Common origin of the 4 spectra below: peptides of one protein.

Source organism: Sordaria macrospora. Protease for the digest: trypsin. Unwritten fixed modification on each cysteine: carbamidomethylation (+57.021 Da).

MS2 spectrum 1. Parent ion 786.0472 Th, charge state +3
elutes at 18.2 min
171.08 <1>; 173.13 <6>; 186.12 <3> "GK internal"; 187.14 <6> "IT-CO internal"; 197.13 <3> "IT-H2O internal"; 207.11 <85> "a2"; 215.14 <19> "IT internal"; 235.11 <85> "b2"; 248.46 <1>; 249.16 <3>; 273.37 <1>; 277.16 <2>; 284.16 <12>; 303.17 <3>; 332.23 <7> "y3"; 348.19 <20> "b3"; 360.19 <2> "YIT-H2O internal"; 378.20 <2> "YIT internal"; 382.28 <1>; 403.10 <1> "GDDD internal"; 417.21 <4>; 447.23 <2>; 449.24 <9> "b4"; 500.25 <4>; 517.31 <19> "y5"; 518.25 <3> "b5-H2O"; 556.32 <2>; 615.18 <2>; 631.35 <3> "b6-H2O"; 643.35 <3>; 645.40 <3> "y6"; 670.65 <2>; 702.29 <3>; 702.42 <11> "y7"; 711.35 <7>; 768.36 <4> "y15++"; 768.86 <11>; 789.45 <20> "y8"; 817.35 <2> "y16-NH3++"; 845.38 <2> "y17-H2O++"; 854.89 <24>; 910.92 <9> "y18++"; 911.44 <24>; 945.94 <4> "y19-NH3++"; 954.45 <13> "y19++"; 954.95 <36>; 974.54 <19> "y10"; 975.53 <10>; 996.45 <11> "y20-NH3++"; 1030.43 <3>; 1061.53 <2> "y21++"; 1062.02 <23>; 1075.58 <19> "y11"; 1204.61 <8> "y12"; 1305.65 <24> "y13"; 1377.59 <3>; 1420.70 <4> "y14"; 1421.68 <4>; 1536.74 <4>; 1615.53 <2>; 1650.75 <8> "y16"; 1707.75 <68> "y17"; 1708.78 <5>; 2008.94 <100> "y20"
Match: AYITSLGDDDTETGQSGKGQGKK
Confidence in the match: 0.99

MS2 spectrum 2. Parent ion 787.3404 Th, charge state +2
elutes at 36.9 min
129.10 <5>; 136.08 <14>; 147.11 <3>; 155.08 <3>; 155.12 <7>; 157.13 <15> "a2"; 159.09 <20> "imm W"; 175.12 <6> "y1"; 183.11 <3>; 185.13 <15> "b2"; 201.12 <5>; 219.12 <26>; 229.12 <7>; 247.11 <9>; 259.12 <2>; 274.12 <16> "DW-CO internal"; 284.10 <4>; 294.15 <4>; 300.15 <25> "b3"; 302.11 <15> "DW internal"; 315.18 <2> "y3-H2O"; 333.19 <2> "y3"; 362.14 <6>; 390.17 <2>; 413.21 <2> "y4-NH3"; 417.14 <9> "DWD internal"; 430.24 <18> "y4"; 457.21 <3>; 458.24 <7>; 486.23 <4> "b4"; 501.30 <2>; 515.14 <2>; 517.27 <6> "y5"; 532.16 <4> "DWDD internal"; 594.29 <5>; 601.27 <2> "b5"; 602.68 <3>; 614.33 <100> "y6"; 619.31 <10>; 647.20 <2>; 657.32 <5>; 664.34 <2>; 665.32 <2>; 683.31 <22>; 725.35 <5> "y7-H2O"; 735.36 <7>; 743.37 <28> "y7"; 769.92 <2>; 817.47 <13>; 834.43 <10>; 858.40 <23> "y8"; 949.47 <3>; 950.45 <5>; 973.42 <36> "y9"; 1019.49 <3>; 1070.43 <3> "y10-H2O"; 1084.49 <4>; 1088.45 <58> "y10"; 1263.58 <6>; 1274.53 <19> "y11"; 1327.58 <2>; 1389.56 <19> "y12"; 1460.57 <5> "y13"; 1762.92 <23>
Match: LADWDDDEPSPSAR
Confidence in the match: 0.99

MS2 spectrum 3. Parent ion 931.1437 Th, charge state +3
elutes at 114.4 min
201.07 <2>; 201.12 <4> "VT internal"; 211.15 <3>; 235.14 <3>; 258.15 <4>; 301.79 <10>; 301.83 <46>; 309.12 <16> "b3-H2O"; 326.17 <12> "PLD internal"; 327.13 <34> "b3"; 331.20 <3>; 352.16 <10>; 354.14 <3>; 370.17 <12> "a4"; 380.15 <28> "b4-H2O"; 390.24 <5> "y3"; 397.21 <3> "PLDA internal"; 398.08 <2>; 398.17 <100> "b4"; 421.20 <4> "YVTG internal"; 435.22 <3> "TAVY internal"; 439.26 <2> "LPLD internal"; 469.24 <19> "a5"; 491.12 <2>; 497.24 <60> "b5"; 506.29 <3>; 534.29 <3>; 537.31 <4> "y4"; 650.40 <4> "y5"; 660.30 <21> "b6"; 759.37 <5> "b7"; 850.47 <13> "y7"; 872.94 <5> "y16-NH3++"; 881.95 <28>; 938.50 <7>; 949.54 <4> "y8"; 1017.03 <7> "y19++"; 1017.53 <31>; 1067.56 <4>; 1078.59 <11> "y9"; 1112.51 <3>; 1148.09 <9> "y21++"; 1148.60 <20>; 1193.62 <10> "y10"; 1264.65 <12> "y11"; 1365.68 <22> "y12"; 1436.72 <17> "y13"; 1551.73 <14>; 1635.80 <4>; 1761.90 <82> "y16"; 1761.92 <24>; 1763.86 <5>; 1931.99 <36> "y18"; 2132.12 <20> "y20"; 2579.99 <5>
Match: (pyro)-QNTAVYVTGLPLDATADEVAELFSRK
Confidence in the match: 0.99

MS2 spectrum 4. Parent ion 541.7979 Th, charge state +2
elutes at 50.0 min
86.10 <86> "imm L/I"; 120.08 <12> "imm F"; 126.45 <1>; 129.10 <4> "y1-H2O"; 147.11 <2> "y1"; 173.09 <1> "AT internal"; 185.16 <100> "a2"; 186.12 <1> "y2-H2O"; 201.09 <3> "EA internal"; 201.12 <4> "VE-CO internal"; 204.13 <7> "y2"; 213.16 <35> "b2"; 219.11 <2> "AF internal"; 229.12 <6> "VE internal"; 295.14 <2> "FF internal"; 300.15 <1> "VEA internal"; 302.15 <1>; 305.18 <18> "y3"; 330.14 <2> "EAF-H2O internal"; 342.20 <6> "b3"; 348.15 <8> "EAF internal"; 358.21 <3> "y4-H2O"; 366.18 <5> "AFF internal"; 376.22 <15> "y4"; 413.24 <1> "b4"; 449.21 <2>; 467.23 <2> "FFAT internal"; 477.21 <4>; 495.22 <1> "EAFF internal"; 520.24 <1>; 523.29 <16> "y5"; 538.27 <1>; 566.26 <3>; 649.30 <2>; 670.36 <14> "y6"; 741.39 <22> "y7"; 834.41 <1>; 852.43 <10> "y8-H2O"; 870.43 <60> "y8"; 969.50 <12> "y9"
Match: IVEAFFATGK
Confidence in the match: 0.99

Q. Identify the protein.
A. RRM domain-containing protein (SMACR_05729, A0A8S8ZG48).

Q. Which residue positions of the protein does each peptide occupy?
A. AYITSLGDDDTETGQSGKGQGKK (70-92), QNTAVYVTGLPLDATADEVAELFSRK (128-153), LADWDDDEPSPSAR (302-315), IVEAFFATGK (408-417).

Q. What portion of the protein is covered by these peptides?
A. 17% (73 of 438 residues).